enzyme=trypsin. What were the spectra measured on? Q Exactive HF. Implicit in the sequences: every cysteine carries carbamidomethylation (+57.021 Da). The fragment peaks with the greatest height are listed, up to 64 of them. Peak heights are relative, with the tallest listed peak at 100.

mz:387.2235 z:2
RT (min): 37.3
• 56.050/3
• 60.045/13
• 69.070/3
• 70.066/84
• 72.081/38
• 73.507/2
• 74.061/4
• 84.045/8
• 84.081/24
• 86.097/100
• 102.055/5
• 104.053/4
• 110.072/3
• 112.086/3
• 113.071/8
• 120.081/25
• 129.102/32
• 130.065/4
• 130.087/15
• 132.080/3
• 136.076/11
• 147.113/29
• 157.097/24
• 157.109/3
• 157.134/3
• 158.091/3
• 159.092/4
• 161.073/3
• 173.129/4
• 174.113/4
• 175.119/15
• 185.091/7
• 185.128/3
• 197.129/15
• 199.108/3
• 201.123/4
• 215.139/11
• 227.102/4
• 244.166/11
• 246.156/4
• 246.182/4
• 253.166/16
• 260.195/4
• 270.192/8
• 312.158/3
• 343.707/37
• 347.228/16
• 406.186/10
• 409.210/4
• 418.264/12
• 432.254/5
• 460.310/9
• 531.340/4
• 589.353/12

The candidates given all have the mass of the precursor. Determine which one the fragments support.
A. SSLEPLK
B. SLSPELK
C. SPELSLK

SPELSLK, labeled C. Compare the matched b and y ions: 3 for A, 4 for B and 7 for C.

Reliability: 0.99
Interpreted peaks: 86.097 Imm-L/I, 70.066 Imm-P, 343.707 y6²⁺, 129.102 y1-H2O, 147.113 y1, 157.097 a2, 84.081 Imm-K-NH3, 347.228 y3, 130.087 y1-NH3, 60.045 a1, 589.353 y5, 460.310 y4, 84.045 Imm-E-H2O, 185.091 b2, 102.055 Imm-E, 227.102 int(PE), 409.210 b4-H2O, 173.129 int(LS-CO), 201.123 int(LS), 260.195 y2, 199.108 int(PE-CO)